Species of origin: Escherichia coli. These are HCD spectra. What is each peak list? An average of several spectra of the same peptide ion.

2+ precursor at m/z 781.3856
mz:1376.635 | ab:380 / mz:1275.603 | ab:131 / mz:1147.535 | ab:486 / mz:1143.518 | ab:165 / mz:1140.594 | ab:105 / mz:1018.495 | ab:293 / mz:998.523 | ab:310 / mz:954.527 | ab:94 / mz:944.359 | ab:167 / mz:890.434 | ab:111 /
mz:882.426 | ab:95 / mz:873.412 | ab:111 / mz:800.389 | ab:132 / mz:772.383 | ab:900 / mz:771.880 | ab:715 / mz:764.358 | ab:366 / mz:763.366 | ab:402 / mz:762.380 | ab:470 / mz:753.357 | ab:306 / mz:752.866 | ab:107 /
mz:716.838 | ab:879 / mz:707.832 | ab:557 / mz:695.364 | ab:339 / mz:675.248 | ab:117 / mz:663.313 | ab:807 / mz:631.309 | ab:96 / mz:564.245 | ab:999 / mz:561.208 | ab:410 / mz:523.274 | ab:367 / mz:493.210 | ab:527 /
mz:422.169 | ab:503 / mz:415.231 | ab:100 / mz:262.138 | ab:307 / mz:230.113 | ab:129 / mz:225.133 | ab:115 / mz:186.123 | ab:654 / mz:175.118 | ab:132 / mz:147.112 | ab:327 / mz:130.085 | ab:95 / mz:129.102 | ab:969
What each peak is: {"y1+": 147.112, "y2+": 262.138, "y3+": 422.169, "y4+": 493.210, "y5+": 564.245, "y6+": 663.313, "y7+": 762.380, "y8+": 890.434, "y9+": 1018.495, "y10+": 1147.535, "y11+": 1275.603, "y12+": 1376.635, "y13++": 752.866, "b2+": 186.123, "b4+": 415.231, "b7+": 800.389, "b9+": 998.523, "b11+": 1140.594, "y1-H2O+": 129.102, "y1-NH3+": 130.085, "y8-NH3+": 873.412, "b8-NH3+": 882.426, "precursor-H2O++": 772.383, "internal TQ": 230.113}
Leading candidate: GKTQEQQVVAAC[Carbamidomethyl]DK, high
Modifications: carbamidomethylation on C12; Formula: C63H108N20O24S; Backbone bonds with an ion: 13 of 13; Protein: Transaldolase A (talA, P0A867); Position in protein: 62-75